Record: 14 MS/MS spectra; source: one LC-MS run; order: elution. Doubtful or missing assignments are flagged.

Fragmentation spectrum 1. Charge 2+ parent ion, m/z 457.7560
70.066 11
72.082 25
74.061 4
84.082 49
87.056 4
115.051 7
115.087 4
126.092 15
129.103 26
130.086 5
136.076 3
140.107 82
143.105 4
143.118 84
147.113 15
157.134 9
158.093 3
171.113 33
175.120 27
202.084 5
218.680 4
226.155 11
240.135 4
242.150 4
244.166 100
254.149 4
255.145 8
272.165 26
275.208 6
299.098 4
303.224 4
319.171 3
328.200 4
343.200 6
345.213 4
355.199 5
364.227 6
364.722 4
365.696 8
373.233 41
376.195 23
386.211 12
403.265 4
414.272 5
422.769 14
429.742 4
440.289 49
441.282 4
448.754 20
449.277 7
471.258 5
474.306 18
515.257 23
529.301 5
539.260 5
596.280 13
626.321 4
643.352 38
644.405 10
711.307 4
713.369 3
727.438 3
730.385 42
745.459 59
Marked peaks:
175.120,y1 +R
386.211,y3 +NP
515.257,y4 +E
730.385,y6 +SK
365.696,y6(2+)
272.165,b2 +K(prop)S
529.301,b4 +KE
643.352,b5 +N
158.093,y1-17
255.145,y2-17
713.369,y6-17
254.149,b2-18
626.321,b5-17
157.134,a1
244.166,a2
448.754,precursor-18(2+)
70.066,immonium P
84.082,immonium K-17
87.056,immonium N
Best match: K(prop)SKENPR (90%)

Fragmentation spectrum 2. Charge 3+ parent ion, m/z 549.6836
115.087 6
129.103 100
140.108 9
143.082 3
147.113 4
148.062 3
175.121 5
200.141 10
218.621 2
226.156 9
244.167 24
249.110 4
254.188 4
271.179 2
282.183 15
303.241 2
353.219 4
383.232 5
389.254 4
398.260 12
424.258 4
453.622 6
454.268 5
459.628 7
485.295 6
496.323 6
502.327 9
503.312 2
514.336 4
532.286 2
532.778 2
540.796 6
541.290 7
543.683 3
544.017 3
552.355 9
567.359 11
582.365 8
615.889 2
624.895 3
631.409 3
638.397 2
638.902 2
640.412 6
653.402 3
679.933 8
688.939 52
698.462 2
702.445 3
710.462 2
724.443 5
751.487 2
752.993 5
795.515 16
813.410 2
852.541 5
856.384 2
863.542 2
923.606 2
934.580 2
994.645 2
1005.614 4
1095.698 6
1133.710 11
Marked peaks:
147.113,y1 +K
244.167,y2 +P
514.336,y5 +AAK
698.462,y6 +K(prop)
795.515,y7 +P
398.260,y7(2+)
923.606,y8 +K
994.645,y9 +A
1095.698,y10 +T
640.412,y11(2+) +K(prop)
688.939,y12(2+) +P
459.628,y12(3+)
752.993,y13(2+) +K
502.327,y13(3+)
143.082,b2 +AA
271.179,b3 +K
552.355,b5 +PK(prop)
653.402,b6 +T
724.443,b7 +A
852.541,b8 +K
1133.710,b10 +PK(prop)
567.359,b10(2+)
638.397,b12(2+) +AA
702.445,b13(2+) +K
129.103,y1-18
226.156,y2-18
631.409,y11-18(2+)
679.933,y12-18(2+)
115.087,a2
543.683,precursor-18(3+)
200.141,AK internal
254.188,PK(prop)-28 internal
282.183,PK(prop) internal
353.219,PK(prop)A internal
383.232,PK(prop)T internal
424.258,PK(prop)AA internal
454.268,PK(prop)TA internal
582.365,PK(prop)TAK internal
544.017,precursor-18(3+) isotope
638.902,b12(2+) isotope
Best match: AAKPK(prop)TAKPK(prop)AAKPK (90%)

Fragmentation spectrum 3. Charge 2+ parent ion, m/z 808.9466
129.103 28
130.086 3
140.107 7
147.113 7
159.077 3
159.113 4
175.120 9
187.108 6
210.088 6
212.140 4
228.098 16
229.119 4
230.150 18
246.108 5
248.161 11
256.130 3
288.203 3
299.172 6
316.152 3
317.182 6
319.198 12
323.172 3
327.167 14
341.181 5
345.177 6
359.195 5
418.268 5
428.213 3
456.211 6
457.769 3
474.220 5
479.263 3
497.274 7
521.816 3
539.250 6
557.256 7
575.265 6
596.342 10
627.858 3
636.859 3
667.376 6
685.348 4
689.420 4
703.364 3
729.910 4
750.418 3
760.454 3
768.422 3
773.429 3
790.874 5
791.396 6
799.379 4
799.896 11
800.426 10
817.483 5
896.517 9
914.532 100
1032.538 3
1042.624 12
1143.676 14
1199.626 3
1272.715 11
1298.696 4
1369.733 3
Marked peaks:
147.113,y1 +K
248.161,y2 +T
319.198,y3 +A
418.268,y4 +V
689.420,y6 +SK(prop)
760.454,y7 +A
817.483,y8 +G
914.532,y9 +P
457.769,y9(2+)
1042.624,y10 +K
521.816,y10(2+)
1143.676,y11 +T
1272.715,y12 +E
636.859,y12(2+)
729.910,y14(2+) +SV
773.429,y15(2+) +S
159.077,b2 +AS
246.108,b3 +S
345.177,b4 +V
474.220,b5 +E
575.265,b6 +T
703.364,b7 +K
1199.626,b12
1298.696,b13 +V
1369.733,b14 +A
129.103,y1-18
130.086,y1-17
230.150,y2-18
896.517,y9-18
627.858,y12-18(2+)
228.098,b3-18
327.167,b4-18
456.211,b5-18
557.256,b6-18
685.348,b7-18
317.182,a4
159.113,SV-28 internal
187.108,SV internal
229.119,VE internal
316.152,SVE internal
341.181,ETK-18 internal
359.195,ETK internal
497.274,PGASK(prop) internal
596.342,PGASK(prop)V internal
Best match: ASSVETKPGASK(prop)VATK (90%)

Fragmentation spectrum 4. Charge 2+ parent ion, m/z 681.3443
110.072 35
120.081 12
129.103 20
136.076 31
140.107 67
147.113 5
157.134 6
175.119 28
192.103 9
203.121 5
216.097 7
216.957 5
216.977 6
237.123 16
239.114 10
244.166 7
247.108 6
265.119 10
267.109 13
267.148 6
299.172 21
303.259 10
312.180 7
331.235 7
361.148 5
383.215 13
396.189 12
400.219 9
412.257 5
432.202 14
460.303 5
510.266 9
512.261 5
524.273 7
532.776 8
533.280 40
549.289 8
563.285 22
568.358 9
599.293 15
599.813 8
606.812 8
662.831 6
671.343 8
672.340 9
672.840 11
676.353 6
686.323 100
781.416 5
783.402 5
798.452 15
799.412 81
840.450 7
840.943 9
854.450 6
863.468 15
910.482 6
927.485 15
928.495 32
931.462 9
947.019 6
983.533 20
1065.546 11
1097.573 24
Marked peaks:
175.119,y1 +R
312.180,y2 +H
383.215,y3 +A
512.261,y4 +E
599.293,y5 +S
686.323,y6 +S
799.412,y7 +I
983.533,y8 +K(prop)
1097.573,y9 +N
549.289,y9(2+)
599.813,y10(2+) +T
265.119,b2 +YT
563.285,b4 +NK(prop)
247.108,b2-18
361.148,b3-18
237.123,a2
672.340,precursor-18(2+)
672.840,precursor-17(2+)
216.097,TN internal
299.172,NK(prop) internal
400.219,TNK(prop) internal
412.257,NK(prop)I internal
110.072,immonium H
136.076,immonium Y
Best match: YTNK(prop)ISSEAHR (90%)

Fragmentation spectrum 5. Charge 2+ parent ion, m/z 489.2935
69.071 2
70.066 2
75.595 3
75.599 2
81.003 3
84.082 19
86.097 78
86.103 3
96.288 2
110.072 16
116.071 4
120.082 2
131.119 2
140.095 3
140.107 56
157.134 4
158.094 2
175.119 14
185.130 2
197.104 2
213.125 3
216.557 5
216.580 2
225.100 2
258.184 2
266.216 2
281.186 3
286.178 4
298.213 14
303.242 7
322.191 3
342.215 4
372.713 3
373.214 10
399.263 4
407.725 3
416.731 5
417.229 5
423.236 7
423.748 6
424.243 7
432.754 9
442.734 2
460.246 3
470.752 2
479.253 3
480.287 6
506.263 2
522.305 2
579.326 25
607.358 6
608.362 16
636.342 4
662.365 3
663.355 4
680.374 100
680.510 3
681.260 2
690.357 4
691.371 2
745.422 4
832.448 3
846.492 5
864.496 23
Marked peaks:
175.119,y1 +R
522.305,y3 +YK(prop)
579.326,y4 +G
680.374,y5 +T
864.496,y6 +K(prop)
432.754,y6(2+)
298.213,b2 +IK(prop)
399.263,b3 +T
158.094,y1-17
342.215,y2-17
662.365,y5-18
846.492,y6-18
423.748,y6-18(2+)
424.243,y6-17(2+)
281.186,b2-17
480.287,precursor-18(2+)
258.184,K(prop)T-28 internal
286.178,K(prop)T internal
506.263,K(prop)TGY internal
86.097,immonium L/I
Best match: IK(prop)TGYK(prop)R (90%)

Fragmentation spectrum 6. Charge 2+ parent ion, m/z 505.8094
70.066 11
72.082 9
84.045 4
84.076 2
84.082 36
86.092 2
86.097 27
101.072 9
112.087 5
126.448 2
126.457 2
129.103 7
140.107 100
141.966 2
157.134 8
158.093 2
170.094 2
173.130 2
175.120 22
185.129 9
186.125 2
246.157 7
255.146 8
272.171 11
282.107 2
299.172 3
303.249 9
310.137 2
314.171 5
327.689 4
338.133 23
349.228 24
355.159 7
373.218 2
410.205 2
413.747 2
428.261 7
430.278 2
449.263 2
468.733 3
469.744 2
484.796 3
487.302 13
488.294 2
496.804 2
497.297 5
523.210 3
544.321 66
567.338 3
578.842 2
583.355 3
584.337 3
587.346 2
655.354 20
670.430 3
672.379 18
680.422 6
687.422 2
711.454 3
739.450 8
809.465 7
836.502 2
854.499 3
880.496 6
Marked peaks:
175.120,y1 +R
272.171,y2 +P
428.261,y4 +GV
349.228,y6(2+) +LR
413.747,y7(2+) +E
449.263,y8(2+) +A
185.129,b2 +LA
314.171,b3 +E
583.355,b5 +LR
739.450,b7 +GV
836.502,b8 +P
158.093,y1-17
255.146,y2-17
567.338,y5-17
680.422,y6-17
809.465,y7-17
880.496,y8-17
157.134,a2
711.454,a7
496.804,precursor-18(2+)
497.297,precursor-17(2+)
70.066,immonium P
72.082,immonium V
84.045,immonium E-18
86.097,immonium L/I
112.087,immonium R-17
Best match: LAELRGVPR (85%)

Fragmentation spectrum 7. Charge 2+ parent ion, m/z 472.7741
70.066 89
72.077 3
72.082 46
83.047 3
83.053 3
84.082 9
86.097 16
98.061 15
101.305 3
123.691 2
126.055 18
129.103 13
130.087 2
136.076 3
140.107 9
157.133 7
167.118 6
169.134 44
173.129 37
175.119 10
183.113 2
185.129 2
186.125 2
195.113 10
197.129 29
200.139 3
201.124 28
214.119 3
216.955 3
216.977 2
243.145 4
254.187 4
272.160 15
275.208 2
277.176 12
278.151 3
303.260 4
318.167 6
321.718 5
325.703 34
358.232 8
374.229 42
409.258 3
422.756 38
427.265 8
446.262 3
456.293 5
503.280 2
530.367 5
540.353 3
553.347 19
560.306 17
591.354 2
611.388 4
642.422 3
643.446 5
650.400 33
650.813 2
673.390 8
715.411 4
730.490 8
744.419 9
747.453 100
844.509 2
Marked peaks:
318.167,y2 +K(prop)D
446.262,y3 +K
503.280,y4 +G
560.306,y5 +G
673.390,y6 +L
744.419,y7 +A
201.124,b2 +SL
272.160,b3 +A
183.113,b2-18
173.129,a2
84.082,immonium K-17
86.097,immonium L/I
Best match: SLALGGKK(prop)D (75%)

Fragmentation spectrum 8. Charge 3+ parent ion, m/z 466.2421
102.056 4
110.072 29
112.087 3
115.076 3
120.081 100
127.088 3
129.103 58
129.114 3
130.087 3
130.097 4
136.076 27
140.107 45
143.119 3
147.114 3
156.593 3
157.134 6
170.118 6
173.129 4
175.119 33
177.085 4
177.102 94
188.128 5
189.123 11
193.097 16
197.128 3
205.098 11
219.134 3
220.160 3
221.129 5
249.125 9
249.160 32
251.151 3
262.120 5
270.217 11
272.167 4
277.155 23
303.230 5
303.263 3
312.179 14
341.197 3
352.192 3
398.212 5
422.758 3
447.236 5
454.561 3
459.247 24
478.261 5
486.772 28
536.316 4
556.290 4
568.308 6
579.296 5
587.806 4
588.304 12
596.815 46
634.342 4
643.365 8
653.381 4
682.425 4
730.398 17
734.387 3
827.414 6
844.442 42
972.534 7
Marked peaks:
175.119,y1 +R
312.179,y2 +H
156.593,y2(2+)
459.247,y3 +F
643.365,y4 +K(prop)
730.398,y5 +S
844.442,y6 +N
972.534,y7 +K
486.772,y7(2+)
568.308,y8(2+) +Y
596.815,y9(2+) +G
398.212,y9(3+)
447.236,y10(3+) +F
205.098,b2 +GF
262.120,b3 +G
827.414,y6-17
478.261,y7-17(2+)
587.806,y9-18(2+)
588.304,y9-17(2+)
177.102,a2
556.290,SK(prop)FH internal
110.072,immonium H
112.087,immonium R-17
120.081,immonium F
129.114,immonium R
136.076,immonium Y
Best match: GFGYKNSK(prop)FHR (90%)

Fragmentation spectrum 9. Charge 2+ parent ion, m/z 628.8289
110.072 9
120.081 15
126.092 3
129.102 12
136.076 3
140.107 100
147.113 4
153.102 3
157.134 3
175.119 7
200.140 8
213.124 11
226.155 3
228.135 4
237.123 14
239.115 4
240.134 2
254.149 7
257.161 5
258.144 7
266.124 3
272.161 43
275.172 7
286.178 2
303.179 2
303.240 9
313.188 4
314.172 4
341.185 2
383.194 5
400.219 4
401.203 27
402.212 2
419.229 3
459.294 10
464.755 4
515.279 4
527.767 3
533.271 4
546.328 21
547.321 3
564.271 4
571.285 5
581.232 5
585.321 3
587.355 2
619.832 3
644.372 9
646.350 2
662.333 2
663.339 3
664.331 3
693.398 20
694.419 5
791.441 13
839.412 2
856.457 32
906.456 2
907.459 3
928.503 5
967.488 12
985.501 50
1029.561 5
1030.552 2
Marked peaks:
147.113,y1 +K
275.172,y2 +Q
459.294,y3 +K(prop)
546.328,y4 +S
693.398,y5 +F
856.457,y6 +Y
985.501,y7 +E
585.321,y8(2+) +K(prop)
272.161,b2 +SK(prop)
401.203,b3 +E
564.271,b4 +Y
129.102,y1-18
257.161,y2-18
258.144,y2-17
967.488,y7-18
254.149,b2-18
383.194,b3-18
619.832,precursor-18(2+)
286.178,K(prop)E-28 internal
313.188,K(prop)Q internal
314.172,K(prop)E internal
400.219,SK(prop)Q internal
419.229,FSK(prop) internal
120.081,immonium F
136.076,immonium Y
Best match: SK(prop)EYFSK(prop)QK (90%)

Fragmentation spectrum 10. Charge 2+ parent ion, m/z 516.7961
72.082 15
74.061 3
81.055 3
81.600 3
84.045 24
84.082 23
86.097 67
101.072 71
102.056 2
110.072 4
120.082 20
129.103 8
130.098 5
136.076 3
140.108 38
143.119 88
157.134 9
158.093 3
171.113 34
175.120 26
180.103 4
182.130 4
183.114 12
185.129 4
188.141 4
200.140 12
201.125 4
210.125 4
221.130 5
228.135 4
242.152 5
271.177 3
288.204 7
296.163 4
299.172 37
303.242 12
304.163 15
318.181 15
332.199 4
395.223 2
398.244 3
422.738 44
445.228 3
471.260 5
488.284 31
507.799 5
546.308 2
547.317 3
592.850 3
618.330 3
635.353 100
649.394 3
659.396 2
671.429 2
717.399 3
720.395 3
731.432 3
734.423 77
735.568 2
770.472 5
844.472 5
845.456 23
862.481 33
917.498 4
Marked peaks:
175.120,y1 +R
304.163,y2 +E
488.284,y3 +K(prop)
635.353,y4 +F
318.181,y4(2+)
734.423,y5 +V
862.481,y6 +Q
171.113,b2 +GL
299.172,b3 +Q
398.244,b4 +V
158.093,y1-17
471.260,y3-17
618.330,y4-17
717.399,y5-17
844.472,y6-18
845.456,y6-17
422.738,y6-18(2+)
143.119,a2
271.177,a3
200.140,QV-28 internal
228.135,QV internal
242.152,LQ internal
332.199,FK(prop) internal
72.082,immonium V
84.045,immonium E-18
86.097,immonium L/I
101.072,immonium Q
102.056,immonium E
120.082,immonium F
Best match: GLQVFK(prop)ER (90%)

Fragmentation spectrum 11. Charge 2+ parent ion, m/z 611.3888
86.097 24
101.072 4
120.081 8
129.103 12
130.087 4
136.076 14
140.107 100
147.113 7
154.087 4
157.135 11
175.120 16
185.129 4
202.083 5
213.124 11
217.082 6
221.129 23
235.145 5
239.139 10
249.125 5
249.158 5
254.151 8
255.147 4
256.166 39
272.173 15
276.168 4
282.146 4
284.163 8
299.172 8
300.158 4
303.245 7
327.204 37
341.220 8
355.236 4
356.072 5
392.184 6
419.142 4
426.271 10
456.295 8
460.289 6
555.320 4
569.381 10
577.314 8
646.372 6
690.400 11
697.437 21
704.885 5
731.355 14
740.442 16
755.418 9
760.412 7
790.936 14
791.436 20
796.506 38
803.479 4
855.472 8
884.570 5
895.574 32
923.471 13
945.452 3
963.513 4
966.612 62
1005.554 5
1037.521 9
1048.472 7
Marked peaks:
175.120,y1 +R
272.173,y2 +P
456.295,y3 +K(prop)
569.381,y4 +L
697.437,y5 +Q
796.506,y6 +V
895.574,y7 +V
966.612,y8 +A
256.166,b2 +AK(prop)
327.204,b3 +A
426.271,b4 +V
255.147,y2-17
239.139,b2-17
341.220,VQL internal
355.236,K(prop)AV internal
86.097,immonium L/I
101.072,immonium Q
Best match: AK(prop)AVVQLK(prop)PR (90%)

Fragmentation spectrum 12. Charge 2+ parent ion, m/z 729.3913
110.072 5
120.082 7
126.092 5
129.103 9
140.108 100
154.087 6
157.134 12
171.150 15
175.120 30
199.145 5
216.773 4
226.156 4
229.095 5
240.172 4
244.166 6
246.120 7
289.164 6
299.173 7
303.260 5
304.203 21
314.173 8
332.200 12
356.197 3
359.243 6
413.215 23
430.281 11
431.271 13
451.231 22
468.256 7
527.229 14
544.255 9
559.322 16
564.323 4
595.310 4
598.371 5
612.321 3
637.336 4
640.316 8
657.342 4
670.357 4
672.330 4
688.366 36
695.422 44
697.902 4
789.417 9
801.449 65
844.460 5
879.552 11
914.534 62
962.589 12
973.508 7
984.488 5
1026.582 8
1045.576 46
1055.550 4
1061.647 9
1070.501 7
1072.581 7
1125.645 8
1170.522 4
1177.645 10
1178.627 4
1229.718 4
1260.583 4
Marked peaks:
175.120,y1 +R
359.243,y2 +K(prop)
430.281,y3 +A
559.322,y4 +E
688.366,y5 +E
801.449,y6 +I
914.534,y7 +I
1045.576,y8 +M
229.095,b3 +GGN
413.215,b4 +K(prop)
544.255,b5 +M
657.342,b6 +I
670.357,y5-18
527.229,b5-17
640.316,b6-17
299.173,NK(prop) internal
356.197,GNK(prop) internal
Best match: GGNK(prop)MIIEEAK(prop)R (90%)

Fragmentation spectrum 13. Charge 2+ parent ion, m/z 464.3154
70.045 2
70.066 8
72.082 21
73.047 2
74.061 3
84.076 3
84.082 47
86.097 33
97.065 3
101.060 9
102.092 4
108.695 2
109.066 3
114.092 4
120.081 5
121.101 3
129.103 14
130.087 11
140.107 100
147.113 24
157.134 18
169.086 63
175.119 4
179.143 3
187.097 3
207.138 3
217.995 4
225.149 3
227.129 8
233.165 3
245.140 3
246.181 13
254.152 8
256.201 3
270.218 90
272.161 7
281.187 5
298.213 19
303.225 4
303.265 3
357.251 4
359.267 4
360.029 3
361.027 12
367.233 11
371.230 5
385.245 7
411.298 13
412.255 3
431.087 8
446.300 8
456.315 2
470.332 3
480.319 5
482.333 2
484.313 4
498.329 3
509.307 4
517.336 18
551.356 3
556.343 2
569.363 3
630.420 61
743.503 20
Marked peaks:
147.113,y1 +K
246.181,y2 +V
359.267,y3 +L
446.300,y4 +S
517.336,y5 +A
630.420,y6 +L
743.503,y7 +L
298.213,b2 +K(prop)L
411.298,b3 +L
482.333,b4 +A
569.363,b5 +S
129.103,y1-18
130.087,y1-17
281.187,b2-17
551.356,b5-18
157.134,a1
270.218,a2
254.152,LAS-18 internal
272.161,LAS internal
371.230,ASLV internal
385.245,LLAS internal
72.082,immonium V
84.082,immonium K-17
86.097,immonium L/I
Best match: K(prop)LLASLVK (90%)

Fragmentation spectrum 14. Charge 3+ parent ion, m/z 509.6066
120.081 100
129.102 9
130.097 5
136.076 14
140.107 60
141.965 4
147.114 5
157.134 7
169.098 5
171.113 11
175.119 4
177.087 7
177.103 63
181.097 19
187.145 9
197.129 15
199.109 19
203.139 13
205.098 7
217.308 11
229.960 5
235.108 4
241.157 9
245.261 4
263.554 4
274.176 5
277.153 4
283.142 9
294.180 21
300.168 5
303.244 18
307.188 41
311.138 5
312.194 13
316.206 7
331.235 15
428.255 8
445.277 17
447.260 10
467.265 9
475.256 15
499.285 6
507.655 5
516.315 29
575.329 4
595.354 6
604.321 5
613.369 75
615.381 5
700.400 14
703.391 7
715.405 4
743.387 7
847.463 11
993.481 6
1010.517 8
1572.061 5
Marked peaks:
147.114,y1 +K
331.235,y2 +K(prop)
445.277,y3 +N
516.315,y4 +A
613.369,y5 +P
307.188,y5(2+)
700.400,y6 +S
847.463,y7 +F
205.098,b2 +GF
129.102,y1-18
428.255,y3-17
499.285,y4-17
604.321,y10-17(2+)
177.103,a2
169.098,PA internal
171.113,PT-28 internal
181.097,PT-18 internal
199.109,PT internal
235.108,FS internal
283.142,PAN internal
294.180,PTI-18 internal
311.138,YF internal
312.194,PTI internal
467.265,PANK(prop) internal
475.256,PTIY internal
120.081,immonium F
136.076,immonium Y
Best match: GFPTIYFSPANK(prop)K isolated at M+1 (70%)

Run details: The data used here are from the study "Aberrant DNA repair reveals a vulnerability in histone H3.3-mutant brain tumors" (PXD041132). Organism of origin: Homo sapiens. Conditions of this sample: strain: U2OS; material: cells (histone gel bands from total extract). The sample was digested using trypsin. Instrument: Q Exactive HF (fragmentation by HCD).